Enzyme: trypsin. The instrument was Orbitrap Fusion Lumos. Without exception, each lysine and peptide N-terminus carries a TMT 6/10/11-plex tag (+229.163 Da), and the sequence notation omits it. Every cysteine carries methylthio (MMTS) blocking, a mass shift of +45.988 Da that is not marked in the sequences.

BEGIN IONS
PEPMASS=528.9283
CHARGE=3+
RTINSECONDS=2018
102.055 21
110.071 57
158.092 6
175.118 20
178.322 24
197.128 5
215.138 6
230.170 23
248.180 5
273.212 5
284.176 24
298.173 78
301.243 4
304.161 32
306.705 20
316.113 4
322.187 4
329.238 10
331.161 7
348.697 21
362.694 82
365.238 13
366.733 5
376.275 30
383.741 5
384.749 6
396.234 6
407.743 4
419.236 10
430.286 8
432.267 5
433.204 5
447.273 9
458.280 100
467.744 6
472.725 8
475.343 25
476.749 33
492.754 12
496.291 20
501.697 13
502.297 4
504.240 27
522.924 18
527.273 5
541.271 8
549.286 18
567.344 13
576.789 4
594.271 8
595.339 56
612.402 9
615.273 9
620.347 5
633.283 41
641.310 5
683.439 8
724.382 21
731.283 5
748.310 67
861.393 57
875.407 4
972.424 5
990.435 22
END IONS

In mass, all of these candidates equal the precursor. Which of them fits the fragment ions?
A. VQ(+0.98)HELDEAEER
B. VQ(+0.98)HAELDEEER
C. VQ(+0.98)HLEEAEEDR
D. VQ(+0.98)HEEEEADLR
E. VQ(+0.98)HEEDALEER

Answer: A (VQ(+0.98)HELDEAEER). Matched ions (b and y): 19 for A, 10 for B, 8 for C, 9 for D and 13 for E.

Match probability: 99%
Assigned peaks:
m/z 458.280: b2
m/z 362.694: b4 2+
m/z 298.173: b3 2+
m/z 748.310: y6
m/z 861.393: y7
m/z 110.071: Imm-H
m/z 595.339: b3
m/z 633.283: y5
m/z 476.749: b6 2+
m/z 304.161: y2
m/z 504.240: y4
m/z 230.170: cleaved tag
m/z 990.435: y8
m/z 102.055: Imm-E
m/z 724.382: b4
m/z 175.118: y1
m/z 522.924: precursor-H2O 3+
m/z 567.344: a3
m/z 329.238: b1
m/z 419.236: b5 2+
m/z 615.273: y5-H2O
m/z 430.286: a2
m/z 541.271: b7 2+
m/z 158.092: y1-NH3
m/z 467.744: b6-H2O 2+
m/z 433.204: y3
m/z 641.310: b9 2+
m/z 972.424: y8-H2O
m/z 731.283: y6-NH3
m/z 316.113: int DEA
m/z 301.243: a1
m/z 576.789: b8 2+